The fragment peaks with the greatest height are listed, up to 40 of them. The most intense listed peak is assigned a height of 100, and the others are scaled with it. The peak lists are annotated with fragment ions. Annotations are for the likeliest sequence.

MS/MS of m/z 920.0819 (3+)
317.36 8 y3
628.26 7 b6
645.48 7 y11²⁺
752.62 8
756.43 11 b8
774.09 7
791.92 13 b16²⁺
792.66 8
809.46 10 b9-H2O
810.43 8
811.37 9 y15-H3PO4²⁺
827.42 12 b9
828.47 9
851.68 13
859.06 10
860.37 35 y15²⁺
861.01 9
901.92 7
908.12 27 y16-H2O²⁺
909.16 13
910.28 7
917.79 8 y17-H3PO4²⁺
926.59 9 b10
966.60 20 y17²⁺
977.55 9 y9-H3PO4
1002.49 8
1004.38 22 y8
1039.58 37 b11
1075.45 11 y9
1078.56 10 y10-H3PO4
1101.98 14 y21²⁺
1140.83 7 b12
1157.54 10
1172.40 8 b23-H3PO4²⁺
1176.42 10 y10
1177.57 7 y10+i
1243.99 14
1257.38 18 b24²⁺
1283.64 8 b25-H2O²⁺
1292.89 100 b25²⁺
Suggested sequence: ATQQQAGAAVITNSQLTAS[Phospho]M[Oxidation]DEEAAR
Match confidence: 0.98
Elemental formula: C107H181N34O47PS
Theoretical neutral mass: 2757.2277 Da
Error: -1.4 ppm
Neutral mass: 2757.224 Da

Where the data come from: The study asks which phosphorylation events depend on the kinase TAR1 in Chlamydomonas reinhardtii under photoautotrophic nitrogen-deficient conditions with air containing 5% CO2. Wild type, the tar1-1 mutant and a third line (C1, probably a complemented line) were sampled at 0, 0.5 and 6 h, with four replicates each, for phosphoproteomics. Conditions of this sample: organism: Chlamydomonas reinhardtii; material: cells; medium: photoautotrophic, nitrogen-deficient, air with 5% CO2. Proteins were proteolysed with trypsin. Measurements were performed with LTQ Orbitrap as the instrument. MS2 resolution: low (0.5 m/z tolerance).